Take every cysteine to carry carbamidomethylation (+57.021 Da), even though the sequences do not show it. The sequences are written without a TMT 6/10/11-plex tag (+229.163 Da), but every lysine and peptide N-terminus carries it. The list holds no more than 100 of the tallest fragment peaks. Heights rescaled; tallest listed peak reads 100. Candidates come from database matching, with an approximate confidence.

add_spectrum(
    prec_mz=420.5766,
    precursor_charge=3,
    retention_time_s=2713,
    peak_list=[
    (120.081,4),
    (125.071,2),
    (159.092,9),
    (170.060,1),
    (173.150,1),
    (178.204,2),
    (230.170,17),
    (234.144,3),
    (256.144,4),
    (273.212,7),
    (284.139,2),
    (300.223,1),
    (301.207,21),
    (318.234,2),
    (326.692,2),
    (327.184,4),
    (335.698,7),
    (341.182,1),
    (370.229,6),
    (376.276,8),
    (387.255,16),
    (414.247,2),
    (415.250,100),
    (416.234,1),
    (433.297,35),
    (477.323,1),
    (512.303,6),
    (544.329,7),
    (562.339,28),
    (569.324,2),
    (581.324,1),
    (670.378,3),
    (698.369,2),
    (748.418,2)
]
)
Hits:
- ANPWEGK 99%
Modifications: only the fixed ones | Theoretical neutral mass: 1258.7076 Da | Intensity explained: 85% | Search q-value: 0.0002 | Organism: Mus musculus | Measured neutral mass: 1258.708 Da
Annotation:
* 159.092 = imm. W
* 230.170 = tag ion
* 256.144 = internal-PW-CO
* 273.212 = a_1
* 284.139 = internal-PW
* 301.207 = b_1
* 376.276 = y_1
* 387.255 = a_2
* 415.250 = b_2
* 433.297 = y_2
* 512.303 = b_3
* 544.329 = y_3-H2O
* 562.339 = y_3
* 748.418 = y_4

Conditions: Biological source: Mus musculus. Proteolytic enzyme: trypsin. Peptides were fragmented with HCD and the spectra were recorded on Orbitrap Fusion Lumos.